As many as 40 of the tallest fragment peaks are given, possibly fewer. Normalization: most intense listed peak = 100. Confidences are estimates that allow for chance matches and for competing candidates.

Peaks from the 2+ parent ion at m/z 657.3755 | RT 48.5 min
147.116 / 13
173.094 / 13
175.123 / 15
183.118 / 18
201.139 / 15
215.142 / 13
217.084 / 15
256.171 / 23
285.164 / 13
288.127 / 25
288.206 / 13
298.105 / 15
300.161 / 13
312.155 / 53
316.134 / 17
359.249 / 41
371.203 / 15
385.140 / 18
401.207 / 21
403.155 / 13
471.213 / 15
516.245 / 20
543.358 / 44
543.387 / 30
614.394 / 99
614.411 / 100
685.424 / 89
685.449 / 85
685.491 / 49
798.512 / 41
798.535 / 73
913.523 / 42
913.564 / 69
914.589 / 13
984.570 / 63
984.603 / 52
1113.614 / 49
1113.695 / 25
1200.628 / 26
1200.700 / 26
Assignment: LSEADLAALAALR [99%]
PTMs: none
Formula: C57H100N16O19
Calculated mass: 1312.7351 Da
Error: +1.1 ppm
Share of listed intensity explained: 49%
Annotation: 175.123 is y1, 183.118 is b2-H2O, 217.084 is int SE, 288.206 is y2, 312.155 is b3-H2O, 359.249 is y3, 401.207 is b4, 516.245 is b5, 543.358 is y5, 614.394 is y6, 685.424 is y7, 798.512 is y8, 913.564 is y9, 984.570 is y10, 1113.614 is y11, 1200.628 is y12

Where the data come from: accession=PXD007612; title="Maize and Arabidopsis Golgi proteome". The study's record names Arabidopsis thaliana and Zea mays. The digestion used trypsin. Spectrometer: TripleTOF 5600.